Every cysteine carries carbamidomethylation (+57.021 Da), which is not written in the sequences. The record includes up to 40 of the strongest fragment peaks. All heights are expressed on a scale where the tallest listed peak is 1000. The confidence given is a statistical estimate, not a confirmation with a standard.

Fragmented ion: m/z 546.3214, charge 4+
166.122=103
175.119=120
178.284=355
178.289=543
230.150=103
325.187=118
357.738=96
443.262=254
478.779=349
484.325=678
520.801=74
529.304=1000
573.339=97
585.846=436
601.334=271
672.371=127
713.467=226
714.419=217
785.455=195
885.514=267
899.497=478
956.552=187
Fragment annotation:
y10++	529.30
y4+	484.33
b8+	899.50
y11++	585.85
y9++	478.78
b5+	601.33
y8+	885.51
y8++	443.26
y6+	713.47
b6+	714.42
b7+	785.46
y9+	956.55
internal PVQYLA	672.37
y1+	175.12
internal PVQ	325.19
internal TK	230.15
a5+	573.34
Candidates:
* IPVQYLANLLTAGDTKPVLR, 98%
Formula: C100H168N26O28
Theoretical neutral mass: 2181.2521 Da
Error: +2.0 ppm
Matched intensity: 81%
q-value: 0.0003
Protein match: Respiratory nitrate reductase 1 beta chain (narH, P11349)
Taxon: Escherichia coli

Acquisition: In terms of species, the sample is from Escherichia coli. Conditions of this sample: run type: fraction series; strain: K12; material: affinity pull-down eluate from cell lysate; genotype: SPA-tagged yacL; treatment: anti-FLAG pull-down, bait YacL; extract: sulfo-SDA crosslinked tryptic peptides, peptide size exclusion fraction; fraction: SEC fraction 07. The peptides come from proteins digested with trypsin. Recorded on Orbitrap Fusion Lumos.